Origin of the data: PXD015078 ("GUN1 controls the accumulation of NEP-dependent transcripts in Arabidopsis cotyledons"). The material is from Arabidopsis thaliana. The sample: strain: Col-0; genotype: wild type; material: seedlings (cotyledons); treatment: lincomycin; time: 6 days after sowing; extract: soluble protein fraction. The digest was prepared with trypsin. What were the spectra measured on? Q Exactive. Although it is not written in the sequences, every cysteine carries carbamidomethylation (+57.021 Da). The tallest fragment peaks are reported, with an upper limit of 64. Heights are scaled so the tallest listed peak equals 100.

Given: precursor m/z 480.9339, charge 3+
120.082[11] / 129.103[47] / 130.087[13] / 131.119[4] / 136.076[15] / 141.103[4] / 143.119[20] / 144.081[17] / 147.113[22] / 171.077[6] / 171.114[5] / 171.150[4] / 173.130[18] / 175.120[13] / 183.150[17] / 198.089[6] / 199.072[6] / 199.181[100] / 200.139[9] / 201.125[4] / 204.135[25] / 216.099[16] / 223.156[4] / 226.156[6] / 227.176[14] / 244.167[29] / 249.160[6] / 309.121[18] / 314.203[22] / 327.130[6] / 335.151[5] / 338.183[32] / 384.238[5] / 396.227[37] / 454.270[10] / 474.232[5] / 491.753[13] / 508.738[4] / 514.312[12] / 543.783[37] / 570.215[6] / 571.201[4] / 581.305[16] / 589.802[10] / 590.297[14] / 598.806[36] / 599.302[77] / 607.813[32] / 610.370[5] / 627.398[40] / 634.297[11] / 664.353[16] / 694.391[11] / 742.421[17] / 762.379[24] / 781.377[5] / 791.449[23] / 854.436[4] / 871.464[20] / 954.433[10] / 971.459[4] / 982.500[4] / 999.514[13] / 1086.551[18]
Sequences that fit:
* LIQSQEDIRNPK (confidence 0.99)
Theoretical neutral mass: 1439.7732 Da
Mass error: +4.6 ppm
Backbone bonds with an ion: 10 of 11
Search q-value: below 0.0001
Peak identities:
120.082[11] [unknown] / 129.103[47] [y1-H2O+] / 130.087[13] [y1-NH3+] / 131.119[4] [unknown] / 136.076[15] [unknown] / 141.103[4] [unknown] / 143.119[20] [unknown] / 144.081[17] [unknown] / 147.113[22] [y1+] / 171.077[6] [unknown] / 171.114[5] [unknown] / 171.150[4] [unknown] / 173.130[18] [unknown] / 175.120[13] [unknown] / 183.150[17] [unknown] / 198.089[6] [int(QS-H2O)] / 199.072[6] [unknown] / 199.181[100] [a2+] / 200.139[9] [unknown] / 201.125[4] [unknown] / 204.135[25] [unknown] / 216.099[16] [int(QS)] / 223.156[4] [unknown] / 226.156[6] [y2-H2O+] / 227.176[14] [b2+] / 244.167[29] [y2+] / 249.160[6] [unknown] / 309.121[18] [unknown] / 314.203[22] [y5++] / 327.130[6] [unknown] / 335.151[5] [unknown] / 338.183[32] [unknown] / 384.238[5] [int(IRN)] / 396.227[37] [unknown] / 454.270[10] [unknown] / 474.232[5] [unknown] / 491.753[13] [y8-NH3++] / 508.738[4] [unknown] / 514.312[12] [y4+] / 543.783[37] [y9++] / 570.215[6] [unknown] / 571.201[4] [unknown] / 581.305[16] [unknown] / 589.802[10] [unknown] / 590.297[14] [unknown] / 598.806[36] [y10-H2O++] / 599.302[77] [y10-NH3++] / 607.813[32] [y10++] / 610.370[5] [y5-NH3+] / 627.398[40] [y5+] / 634.297[11] [unknown] / 664.353[16] [y11++] / 694.391[11] [unknown] / 742.421[17] [y6+] / 762.379[24] [unknown] / 781.377[5] [unknown] / 791.449[23] [unknown] / 854.436[4] [y7-NH3+] / 871.464[20] [y7+] / 954.433[10] [unknown] / 971.459[4] [unknown] / 982.500[4] [y8-NH3+] / 999.514[13] [y8+] / 1086.551[18] [y9+]